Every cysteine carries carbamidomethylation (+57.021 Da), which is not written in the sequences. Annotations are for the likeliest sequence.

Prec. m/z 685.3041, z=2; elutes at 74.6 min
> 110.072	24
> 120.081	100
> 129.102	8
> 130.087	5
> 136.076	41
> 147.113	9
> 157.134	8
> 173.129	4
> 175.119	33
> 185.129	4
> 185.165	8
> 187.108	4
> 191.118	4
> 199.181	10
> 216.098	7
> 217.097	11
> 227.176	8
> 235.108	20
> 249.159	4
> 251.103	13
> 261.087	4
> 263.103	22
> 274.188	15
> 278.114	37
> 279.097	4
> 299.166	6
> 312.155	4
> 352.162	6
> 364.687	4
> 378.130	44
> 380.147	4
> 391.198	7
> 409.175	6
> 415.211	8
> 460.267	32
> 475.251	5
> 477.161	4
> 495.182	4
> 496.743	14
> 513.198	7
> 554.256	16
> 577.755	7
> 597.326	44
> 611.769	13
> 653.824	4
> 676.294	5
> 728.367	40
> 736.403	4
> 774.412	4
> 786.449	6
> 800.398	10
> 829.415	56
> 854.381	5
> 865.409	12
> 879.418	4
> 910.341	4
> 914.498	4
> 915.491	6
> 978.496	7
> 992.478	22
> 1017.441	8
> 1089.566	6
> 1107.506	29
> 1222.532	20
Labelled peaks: y1 = 175.12, y2 = 274.19, y3 = 460.27, y4 = 597.33, y5 = 728.37, y5²⁺ = 364.69, y6 = 829.42, y6²⁺ = 415.21, y7 = 992.48, y7²⁺ = 496.74, y8 = 1107.51, y8²⁺ = 554.26, y9 = 1222.53, y9²⁺ = 611.77, b2 = 263.10, b3 = 378.13, b7 = 910.34, a2 = 235.11, p-H2O²⁺ = 676.29, internal DY-CO = 251.10, internal DY = 279.10, internal DYT = 380.15, immonium H = 110.07, immonium F = 120.08, immonium Y = 136.08
Leading candidate: FDDYTMHWVR - 0.99
Mods: none | Elemental formula: C63H84N16O17S | Theoretical neutral mass: 1368.5921 Da | Error: +1.1 ppm | Explained intensity: 70% | Taxon: Homo sapiens | Residues the ladder does not order: none

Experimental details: The sample is from Homo sapiens. Fragmentation mode: HCD.